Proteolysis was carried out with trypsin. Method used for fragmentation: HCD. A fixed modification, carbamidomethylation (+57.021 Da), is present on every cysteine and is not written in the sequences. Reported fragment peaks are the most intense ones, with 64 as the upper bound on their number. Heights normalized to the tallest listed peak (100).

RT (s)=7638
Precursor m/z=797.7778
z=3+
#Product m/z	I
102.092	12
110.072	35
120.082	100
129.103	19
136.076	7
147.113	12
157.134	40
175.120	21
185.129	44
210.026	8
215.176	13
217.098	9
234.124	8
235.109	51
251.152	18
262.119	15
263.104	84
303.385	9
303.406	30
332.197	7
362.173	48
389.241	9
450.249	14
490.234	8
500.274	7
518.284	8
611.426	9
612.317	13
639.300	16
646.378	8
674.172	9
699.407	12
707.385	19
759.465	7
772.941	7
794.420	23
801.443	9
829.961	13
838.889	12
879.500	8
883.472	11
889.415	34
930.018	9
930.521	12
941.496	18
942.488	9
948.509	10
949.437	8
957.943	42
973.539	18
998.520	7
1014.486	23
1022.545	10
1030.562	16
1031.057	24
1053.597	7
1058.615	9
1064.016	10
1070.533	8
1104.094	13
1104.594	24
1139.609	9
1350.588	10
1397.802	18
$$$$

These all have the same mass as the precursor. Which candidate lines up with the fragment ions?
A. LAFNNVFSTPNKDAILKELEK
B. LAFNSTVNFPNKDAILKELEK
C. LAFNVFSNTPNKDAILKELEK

Option: B; peptide: LAFNSTVNFPNKDAILKELEK. Series b and y, matched ions: 14 for A, 18 for B and 14 for C.

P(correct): 0.90
Assigned peaks:
120.082  imm. F
129.103  y1-H2O
147.113  y1
157.134  a2
185.129  b2
332.197  b3
389.241  y3
500.274  y4-H2O
518.284  y4
646.378  y5
699.407  y12²⁺
759.465  y6
772.941  y13²⁺
829.961  y14²⁺
879.500  y15²⁺
930.018  y16²⁺
930.521  y16²⁺+i
973.539  y17²⁺
1030.562  y18²⁺
1031.057  y18²⁺+i
1058.615  y9
1104.094  y19²⁺
1104.594  y19²⁺+i
1139.609  y20²⁺
1397.802  y12